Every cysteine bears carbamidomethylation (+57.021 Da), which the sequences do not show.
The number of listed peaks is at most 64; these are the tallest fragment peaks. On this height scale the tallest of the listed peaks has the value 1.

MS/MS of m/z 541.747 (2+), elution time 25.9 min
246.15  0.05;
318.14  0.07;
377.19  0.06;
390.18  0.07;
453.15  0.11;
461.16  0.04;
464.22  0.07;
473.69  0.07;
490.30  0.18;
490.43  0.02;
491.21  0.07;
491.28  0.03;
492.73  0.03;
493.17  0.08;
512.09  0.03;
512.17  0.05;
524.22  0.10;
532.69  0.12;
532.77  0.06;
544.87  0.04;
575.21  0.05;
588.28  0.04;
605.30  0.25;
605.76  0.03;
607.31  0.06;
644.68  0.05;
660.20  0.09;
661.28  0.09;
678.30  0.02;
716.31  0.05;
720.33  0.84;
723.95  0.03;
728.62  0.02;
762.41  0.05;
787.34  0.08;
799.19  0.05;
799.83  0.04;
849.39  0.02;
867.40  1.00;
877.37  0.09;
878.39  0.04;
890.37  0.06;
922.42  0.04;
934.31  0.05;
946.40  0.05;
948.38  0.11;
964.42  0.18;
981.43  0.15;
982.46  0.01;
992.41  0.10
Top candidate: TNFDDIMAR - 0.99
PTMs: none; Theoretical neutral mass: 1081.4862 Da; Explained intensity: 53%; Protein match: Nnf1-domain-containing protein (PDIGIT_LOCUS8833, A0A9W4XL95); Protein positions: 80-88; Taxon: Periconia digitata; Precursor neutral mass: 1081.479 Da
Identified fragments:
- y7, 867.40
- y6, 720.33
- y5, 605.30
- y8-NH3, 964.42
- y8, 981.43
- int FDDI, 491.21
- b8-H2O, 890.37
- b5-H2O, 575.21
- y5-NH3, 588.28
- b4-NH3, 461.16
- y7-H2O, 849.39

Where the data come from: The sample material stems from Periconia digitata. Sample details: strain: Y3 (CNCM I-4278); material: mycelium. Proteins were digested with trypsin. Acquisition instrument: timsTOF Pro.